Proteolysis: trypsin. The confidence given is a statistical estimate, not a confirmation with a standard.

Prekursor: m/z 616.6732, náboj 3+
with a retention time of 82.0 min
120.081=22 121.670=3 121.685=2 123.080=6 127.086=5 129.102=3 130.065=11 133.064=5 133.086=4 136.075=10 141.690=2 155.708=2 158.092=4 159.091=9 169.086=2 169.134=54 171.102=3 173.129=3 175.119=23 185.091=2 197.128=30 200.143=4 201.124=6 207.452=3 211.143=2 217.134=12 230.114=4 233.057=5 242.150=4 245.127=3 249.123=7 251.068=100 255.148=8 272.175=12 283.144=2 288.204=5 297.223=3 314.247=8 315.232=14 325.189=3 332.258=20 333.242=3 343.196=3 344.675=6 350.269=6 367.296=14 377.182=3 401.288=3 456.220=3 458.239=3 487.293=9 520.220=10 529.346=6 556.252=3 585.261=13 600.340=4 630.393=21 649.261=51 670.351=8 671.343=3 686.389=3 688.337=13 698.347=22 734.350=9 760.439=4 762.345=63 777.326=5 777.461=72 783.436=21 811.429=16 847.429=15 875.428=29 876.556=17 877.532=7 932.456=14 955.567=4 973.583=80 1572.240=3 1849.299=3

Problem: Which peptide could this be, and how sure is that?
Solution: M(ox)RTDELIPVFTQLLR
Confidence in the match: 0.99

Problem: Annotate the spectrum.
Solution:
mz,ion
120.08,immonium F
158.09,y1-NH3
169.13,internal PV-CO
175.12,y1
197.13,internal PV
211.14,internal IP
230.11,internal TQ
242.15,internal QL
249.12,internal FT
288.20,y2
325.19,internal TQL-H2O
343.20,internal TQL
377.18,internal FTQ
401.29,y3
456.22,b4-CH4SO
487.29,y8++
520.22,b4
529.35,y4
585.26,b5-CH4SO
630.39,y5
649.26,b5
686.39,internal PVFTQL
698.35,b6-CH4SO
734.35,a6
760.44,y6-NH3
762.35,b6
777.46,y6
811.43,b7-CH4SO
847.43,a7
875.43,b7
955.57,y8-H2O
973.58,y8

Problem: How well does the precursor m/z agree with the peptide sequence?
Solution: Since the calculated m/z is 616.6731, the error works out to +0.1 ppm.

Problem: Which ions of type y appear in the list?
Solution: y1, y2, y3, y4, y5, y6 and y8.

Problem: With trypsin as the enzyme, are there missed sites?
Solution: 1: after R2.